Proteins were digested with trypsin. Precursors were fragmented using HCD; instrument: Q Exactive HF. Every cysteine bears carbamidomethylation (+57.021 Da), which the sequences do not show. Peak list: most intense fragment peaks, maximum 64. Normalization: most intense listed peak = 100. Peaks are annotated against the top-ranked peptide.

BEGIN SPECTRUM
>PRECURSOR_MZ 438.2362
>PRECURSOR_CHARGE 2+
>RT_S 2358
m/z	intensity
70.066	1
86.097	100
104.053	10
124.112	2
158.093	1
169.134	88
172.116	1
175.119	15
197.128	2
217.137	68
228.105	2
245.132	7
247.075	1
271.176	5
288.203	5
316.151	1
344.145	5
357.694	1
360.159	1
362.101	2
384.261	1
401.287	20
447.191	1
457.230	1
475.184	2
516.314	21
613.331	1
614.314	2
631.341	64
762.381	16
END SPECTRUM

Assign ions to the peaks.
175.119 = y1 | 288.203 = y2 | 401.287 = y3 | 516.314 = y4 | 631.341 = y5 | 762.381 = y6 | 245.132 = b2 | 360.159 = b3 | 475.184 = b4 | 158.093 = y1-NH3 | 271.176 = y2-NH3 | 384.261 = y3-NH3 | 613.331 = y5-H2O | 614.314 = y5-NH3 | 217.137 = a2 | 447.191 = a4 | 247.075 = MD internal | 344.145 = DDI internal | 362.101 = MDD internal | 457.230 = DDII internal | 86.097 = immonium L/I | 104.053 = immonium M

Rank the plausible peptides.
1. LMDDIIR: 99%